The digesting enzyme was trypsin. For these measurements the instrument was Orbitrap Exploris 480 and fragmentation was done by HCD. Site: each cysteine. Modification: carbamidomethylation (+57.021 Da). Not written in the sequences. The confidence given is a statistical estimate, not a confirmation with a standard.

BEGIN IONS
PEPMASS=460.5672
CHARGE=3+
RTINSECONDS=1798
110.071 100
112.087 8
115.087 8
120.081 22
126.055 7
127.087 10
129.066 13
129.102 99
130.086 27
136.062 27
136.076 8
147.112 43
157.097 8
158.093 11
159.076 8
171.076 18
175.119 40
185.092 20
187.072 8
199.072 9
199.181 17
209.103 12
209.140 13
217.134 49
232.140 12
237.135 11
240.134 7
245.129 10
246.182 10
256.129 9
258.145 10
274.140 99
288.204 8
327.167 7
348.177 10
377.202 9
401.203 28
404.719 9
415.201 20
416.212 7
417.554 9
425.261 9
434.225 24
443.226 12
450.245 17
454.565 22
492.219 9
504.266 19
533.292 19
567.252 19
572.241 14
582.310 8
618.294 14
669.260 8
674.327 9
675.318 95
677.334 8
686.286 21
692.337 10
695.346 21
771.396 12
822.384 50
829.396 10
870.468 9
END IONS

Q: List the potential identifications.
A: ESGVHVTHVGTEK (confidence 99%)

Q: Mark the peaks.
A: y1 (147.112), y3 (377.202), y4 (434.225), y5 (533.292), y7 (771.396), y8 (870.468), y9^2+ (504.266), y11^2+ (582.310), y12^3+ (417.554), y1-H2O (129.102), y1-NH3 (130.086), y2-H2O (258.145), y4-H2O (416.212), y4-NH3^2+ (209.103), y6-NH3^2+ (327.167), b2-H2O (199.072), b5-H2O (492.219), b7-H2O (692.337), b8-H2O (829.396), b8-H2O^2+ (415.201), precursor-H2O^3+ (454.565), immonium H (110.071)